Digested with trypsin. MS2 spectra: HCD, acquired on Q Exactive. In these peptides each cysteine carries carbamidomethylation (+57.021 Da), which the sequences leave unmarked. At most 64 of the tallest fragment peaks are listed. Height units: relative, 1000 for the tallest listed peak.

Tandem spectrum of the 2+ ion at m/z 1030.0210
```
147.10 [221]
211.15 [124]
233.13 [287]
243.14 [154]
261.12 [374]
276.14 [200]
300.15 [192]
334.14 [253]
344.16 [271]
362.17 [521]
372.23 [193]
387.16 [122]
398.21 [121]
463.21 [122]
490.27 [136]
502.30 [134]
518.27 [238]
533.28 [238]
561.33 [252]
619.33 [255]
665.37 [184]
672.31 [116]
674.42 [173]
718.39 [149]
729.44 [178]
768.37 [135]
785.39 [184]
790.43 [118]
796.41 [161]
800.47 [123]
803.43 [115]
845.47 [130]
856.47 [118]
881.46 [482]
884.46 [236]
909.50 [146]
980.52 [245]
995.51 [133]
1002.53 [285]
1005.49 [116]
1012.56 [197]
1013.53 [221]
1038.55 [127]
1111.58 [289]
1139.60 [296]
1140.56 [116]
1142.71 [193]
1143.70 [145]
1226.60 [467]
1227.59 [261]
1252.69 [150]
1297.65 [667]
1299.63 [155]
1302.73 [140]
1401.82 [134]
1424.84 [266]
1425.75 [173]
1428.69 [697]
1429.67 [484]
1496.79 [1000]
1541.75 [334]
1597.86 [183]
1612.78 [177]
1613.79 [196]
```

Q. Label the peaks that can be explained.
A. 619.33 is y6, 718.39 is y7 +V, 881.46 is y8 +Y, 980.52 is y9 +V, 1111.58 is y10 +M, 1226.60 is y11 +D, 1297.65 is y12 +A, 1428.69 is y13 +M, 1612.78 is y15 +AL, 243.14 is b2 +LE, 300.15 is b3 +G, 518.27 is b5 +FA, 1541.75 is b14, 490.27 is a5, 1613.79 is y15+i

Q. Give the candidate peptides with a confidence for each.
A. LEGFALMADMVYVTQSAGR (0.99)
Probable co-eluting peptide: SGGPVVVLVQLEREEEVTGPVIAPLFPQK [z=3] - 372.23 is y3, 398.21 is b5, 729.44 is y6, 800.47 is y7